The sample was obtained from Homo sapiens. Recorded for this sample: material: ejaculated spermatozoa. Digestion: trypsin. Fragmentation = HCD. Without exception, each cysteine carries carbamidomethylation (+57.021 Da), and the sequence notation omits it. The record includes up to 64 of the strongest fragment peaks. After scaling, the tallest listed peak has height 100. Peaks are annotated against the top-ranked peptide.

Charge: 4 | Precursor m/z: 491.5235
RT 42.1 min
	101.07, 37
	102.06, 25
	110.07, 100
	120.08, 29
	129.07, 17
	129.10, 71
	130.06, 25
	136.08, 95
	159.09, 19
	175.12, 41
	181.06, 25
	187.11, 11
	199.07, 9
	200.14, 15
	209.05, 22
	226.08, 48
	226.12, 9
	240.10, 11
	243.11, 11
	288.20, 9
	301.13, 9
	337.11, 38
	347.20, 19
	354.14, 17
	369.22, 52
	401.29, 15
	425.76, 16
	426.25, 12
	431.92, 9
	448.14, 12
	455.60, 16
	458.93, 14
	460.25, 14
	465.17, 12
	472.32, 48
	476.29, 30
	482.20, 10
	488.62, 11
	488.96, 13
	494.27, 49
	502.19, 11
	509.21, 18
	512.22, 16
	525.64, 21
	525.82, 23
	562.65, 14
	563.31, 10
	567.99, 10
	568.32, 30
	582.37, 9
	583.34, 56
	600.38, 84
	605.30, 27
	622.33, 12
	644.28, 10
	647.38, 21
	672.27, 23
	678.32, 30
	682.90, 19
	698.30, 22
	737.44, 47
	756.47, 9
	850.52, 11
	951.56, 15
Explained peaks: 175.12 [y_1 +R], 288.20 [y_2 +L], 401.29 [y_3 +L], 472.32 [y_4 +A], 600.38 [y_5 +Q], 737.44 [y_6 +H], 369.22 [y_6++], 850.52 [y_7 +L], 425.76 [y_7++], 951.56 [y_8 +T], 476.29 [y_8++], 525.82 [y_9++ +V], 583.34 [y_10++ +D], 647.38 [y_11++ +K], 431.92 [y_11+++], 682.90 [y_12++ +A], 455.60 [y_12+++], 488.62 [y_13+++ +V], 226.08 [b_2-H2O], 354.14 [b_3-H2O], 482.20 [b_4-H2O], 605.30 [b_11-NH3++], 102.06 [a_1], 200.14 [int AK], 243.11 [int NQ], 101.07 [immonium Q], 110.07 [immonium H], 488.96 [y_13+++ M+1]
Peptide: ENQQVAKDVTLHQALLR [99%]
Mods: none | Chemical formula: C84H143N27O27 | Precursor mass error: +0.1 ppm | Matched intensity: 52% | Bond coverage: 13 of 16 | Protein match: Ran guanine nucleotide release factor (RANGRF, Q9HD47) | Taxon: Homo sapiens | Order taken from the database: E1-Q4